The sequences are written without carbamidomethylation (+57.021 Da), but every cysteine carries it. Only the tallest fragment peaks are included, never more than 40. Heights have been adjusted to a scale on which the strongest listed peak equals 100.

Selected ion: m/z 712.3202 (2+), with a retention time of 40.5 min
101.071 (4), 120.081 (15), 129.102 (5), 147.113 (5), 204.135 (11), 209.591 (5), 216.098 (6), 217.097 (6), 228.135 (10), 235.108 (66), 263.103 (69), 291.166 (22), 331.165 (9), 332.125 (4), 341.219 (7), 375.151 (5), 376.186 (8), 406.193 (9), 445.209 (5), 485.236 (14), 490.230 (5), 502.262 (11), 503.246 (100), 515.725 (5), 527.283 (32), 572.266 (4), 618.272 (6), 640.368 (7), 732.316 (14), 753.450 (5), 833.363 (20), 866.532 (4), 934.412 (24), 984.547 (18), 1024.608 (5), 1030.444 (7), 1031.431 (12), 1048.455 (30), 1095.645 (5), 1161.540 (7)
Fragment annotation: y(1) +K 147.113, y(2) +G 204.135, y(3) +S 291.166, y(4) +N(deam) 406.193, y(5) +P 503.246, y(6) +D 618.272, y(7) +N 732.316, y(8) +T 833.363, y(9) +T 934.412, y(10) +N 1048.455, y(11) +L 1161.540, b(2) +N(deam)F 263.103, b(3) +L 376.186, b(4) +N 490.230, y(1)-H2O 129.102, y(5)-H2O 485.236, y(10)-H2O 1030.444, y(10)-NH3 1031.431, y(10)-H2O++ 515.725, y(11)-H2O++ 572.266, a(2) 235.108, NT internal 216.098, LN internal 228.135, imm F 120.081
Putative peptide: N(deam)FLNTTNDPN(deam)SGK
Match probability: 98%
Mods: deamidation on N1 and deamidation on N10
Precursor error: -0.3 ppm
Cleavages seen: 11 of 12
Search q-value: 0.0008
From protein: Photosystem I reaction center subunit III (psaF, P29256)
Location: 44-56

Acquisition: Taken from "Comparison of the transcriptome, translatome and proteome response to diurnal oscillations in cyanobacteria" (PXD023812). Biological source: Synechocystis sp. PCC 6803 substr. GT-I. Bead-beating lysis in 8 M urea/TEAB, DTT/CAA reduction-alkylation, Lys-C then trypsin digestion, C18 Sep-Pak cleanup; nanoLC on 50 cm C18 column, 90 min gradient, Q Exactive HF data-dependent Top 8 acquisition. Conditions of this sample: strain: PCC 6803 substrain GT-I; material: cells; medium: BG-11; setting: turbidostat photobioreactor, artificial day-night light regime, 7% CO2. The peptides result from digestion with trypsin. MS instrument: Q Exactive HF | fragmentation: HCD.